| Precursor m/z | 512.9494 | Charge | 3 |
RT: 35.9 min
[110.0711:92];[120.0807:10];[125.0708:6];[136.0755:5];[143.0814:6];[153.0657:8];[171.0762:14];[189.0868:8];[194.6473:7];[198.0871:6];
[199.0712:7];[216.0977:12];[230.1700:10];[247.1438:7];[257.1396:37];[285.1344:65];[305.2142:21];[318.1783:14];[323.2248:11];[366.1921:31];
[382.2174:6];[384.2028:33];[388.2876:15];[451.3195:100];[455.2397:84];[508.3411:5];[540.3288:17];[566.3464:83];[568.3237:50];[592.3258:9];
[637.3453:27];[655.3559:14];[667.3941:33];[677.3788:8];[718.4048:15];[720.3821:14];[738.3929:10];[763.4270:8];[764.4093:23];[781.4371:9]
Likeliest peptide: HFVALSTNTDK[TMTpro], probability 0.99
Modified residues: a TMTpro tag on K11
Error: -0.3 ppm
Bond coverage: 9 of 10
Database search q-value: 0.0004
Source protein: Glucose-6-phosphate isomerase (Gpi, Q6P6V0)
Location: 242-252
Measured neutral mass: 1535.826 Da
Explained peaks: 451.32 is y1+; 110.07 is imm H; 455.24 is b4+; 566.35 is y2+; 285.13 is b2+; 568.32 is b5+; 257.14 is a2+; 384.20 is b3+; 667.39 is y3+; 366.19 is b3-H2O+; 637.35 is b6-H2O+; 764.41 is y4-NH3+; 305.21 is whole tag; 540.33 is a5+; 655.36 is b6+; 171.08 is int ST-H2O; 318.18 is int FVA; 216.10 is int TN; 120.08 is imm F; 738.39 is b7-H2O+; 781.44 is y4+; 763.43 is y4-H2O+; 189.09 is int ST; 247.14 is int FV; 382.22 is y4-H2O++; 198.09 is int TN-H2O

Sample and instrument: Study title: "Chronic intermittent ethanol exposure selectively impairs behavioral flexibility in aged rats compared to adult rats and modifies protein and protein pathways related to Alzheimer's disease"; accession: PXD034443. organism=Rattus norvegicus. Enzymatic digestion was performed using trypsin. These spectra were measured on Q Exactive HF.